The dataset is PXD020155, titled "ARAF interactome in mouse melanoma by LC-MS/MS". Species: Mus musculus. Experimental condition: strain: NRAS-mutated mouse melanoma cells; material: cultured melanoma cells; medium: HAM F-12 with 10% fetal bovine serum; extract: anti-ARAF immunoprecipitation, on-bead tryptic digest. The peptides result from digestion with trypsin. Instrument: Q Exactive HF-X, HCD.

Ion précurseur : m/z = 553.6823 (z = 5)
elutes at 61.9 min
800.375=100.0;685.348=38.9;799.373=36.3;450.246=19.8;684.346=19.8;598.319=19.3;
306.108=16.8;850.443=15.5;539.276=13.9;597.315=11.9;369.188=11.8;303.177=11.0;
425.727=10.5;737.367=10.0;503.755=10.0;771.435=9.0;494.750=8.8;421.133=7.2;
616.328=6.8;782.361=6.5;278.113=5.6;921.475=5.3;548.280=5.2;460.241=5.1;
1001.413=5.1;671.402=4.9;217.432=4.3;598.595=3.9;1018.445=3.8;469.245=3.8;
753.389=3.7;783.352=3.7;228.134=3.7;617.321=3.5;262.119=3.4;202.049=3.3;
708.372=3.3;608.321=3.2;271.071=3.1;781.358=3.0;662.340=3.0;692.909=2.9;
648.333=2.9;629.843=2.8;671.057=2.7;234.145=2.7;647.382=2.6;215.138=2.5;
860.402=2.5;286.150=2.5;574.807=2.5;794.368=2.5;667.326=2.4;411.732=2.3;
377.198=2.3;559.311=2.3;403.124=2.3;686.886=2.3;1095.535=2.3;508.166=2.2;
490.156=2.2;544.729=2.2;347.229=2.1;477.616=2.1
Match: NRHSLEISSALNM[+15.9949]FNIAPHGPDISK (prob. 99%)
Formula: C119H190N36O38S
Share of listed intensity explained: 47%
Backbone bonds with an ion: 13 of 24
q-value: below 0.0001
Protein match: E3 ubiquitin-protein ligase MYCBP2 (Mycbp2, Q7TPH6)
Position in protein: 3159-3183
Precursor neutral mass: 2763.375 Da
Ion assignments:
800.375=100.0 = b14-NH3^2;685.348=38.9 = ?;799.373=36.3 = ?;450.246=19.8 = ?;684.346=19.8 = ?;598.319=19.3 = y6-H2O;
306.108=16.8 = ?;850.443=15.5 = b7;539.276=13.9 = b10-H2O^2;597.315=11.9 = ?;369.188=11.8 = b6^2;303.177=11.0 = ?;
425.727=10.5 = b7^2;737.367=10.0 = b6;503.755=10.0 = b9-H2O^2;771.435=9.0 = ?;494.750=8.8 = ?;421.133=7.2 = ?;
616.328=6.8 = y6;782.361=6.5 = ?;278.113=5.6 = ?;921.475=5.3 = y9;548.280=5.2 = b10^2;460.241=5.1 = b8-H2O^2;
1001.413=5.1 = ?;671.402=4.9 = ?;217.432=4.3 = ?;598.595=3.9 = ?;1018.445=3.8 = ?;469.245=3.8 = b8^2;
753.389=3.7 = y7;783.352=3.7 = ?;228.134=3.7 = int. LN;617.321=3.5 = ?;262.119=3.4 = int. FN;202.049=3.3 = ?;
708.372=3.3 = ?;608.321=3.2 = b5;271.071=3.1 = ?;781.358=3.0 = ?;662.340=3.0 = ?;692.909=2.9 = ?;
648.333=2.9 = y12^2;629.843=2.8 = ?;671.057=2.7 = ?;234.145=2.7 = y2;647.382=2.6 = ?;215.138=2.5 = ?;
860.402=2.5 = ?;286.150=2.5 = ?;574.807=2.5 = y11^2;794.368=2.5 = ?;667.326=2.4 = ?;411.732=2.3 = ?;
377.198=2.3 = y7^2;559.311=2.3 = y5;403.124=2.3 = ?;686.886=2.3 = ?;1095.535=2.3 = b10;508.166=2.2 = ?;
490.156=2.2 = ?;544.729=2.2 = ?;347.229=2.1 = y3;477.616=2.1 = ?